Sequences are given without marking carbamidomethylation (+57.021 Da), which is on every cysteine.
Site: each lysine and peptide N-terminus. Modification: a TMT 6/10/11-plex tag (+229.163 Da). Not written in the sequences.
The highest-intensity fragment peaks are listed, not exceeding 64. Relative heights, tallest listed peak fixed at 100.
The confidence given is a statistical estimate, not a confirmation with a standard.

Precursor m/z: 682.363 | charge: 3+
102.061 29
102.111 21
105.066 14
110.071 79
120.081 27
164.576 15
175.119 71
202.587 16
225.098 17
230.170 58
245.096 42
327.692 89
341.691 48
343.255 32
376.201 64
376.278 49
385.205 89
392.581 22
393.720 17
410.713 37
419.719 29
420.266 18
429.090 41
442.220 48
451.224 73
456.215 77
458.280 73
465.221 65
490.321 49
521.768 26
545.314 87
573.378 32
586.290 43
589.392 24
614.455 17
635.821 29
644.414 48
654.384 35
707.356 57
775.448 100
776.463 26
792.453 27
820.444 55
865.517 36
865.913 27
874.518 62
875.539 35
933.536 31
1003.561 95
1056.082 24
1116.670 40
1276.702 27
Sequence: LDSHSCLEVMAATLLR
ID confidence: firm, 99%
Also possible: -
Mods: only the fixed ones | Share of listed intensity explained: 52% | Cleavages seen: 12 of 15 | Source protein: Aminopeptidase B (Rnpep, O09175) | Position in protein: 80-95 | Order taken from the database: A12-L15
Labelled peaks: {"110.071": "immonium H", "175.119": "y1", "225.098": "int SH", "230.170": "intact tag", "341.691": "b4++", "343.255": "b1", "376.201": "b5-H2O++", "385.205": "b5++", "456.215": "b6-H2O++", "458.280": "b2", "465.221": "b6++", "521.768": "b7++", "545.314": "b3", "573.378": "y5", "586.290": "b8++", "635.821": "b9++", "644.414": "y6", "775.448": "y7", "874.518": "y8", "1003.561": "y9"}

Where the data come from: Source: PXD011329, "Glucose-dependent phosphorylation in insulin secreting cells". Taxonomy: Rattus norvegicus. The peptides result from digestion with trypsin. The data come from LTQ Orbitrap Elite.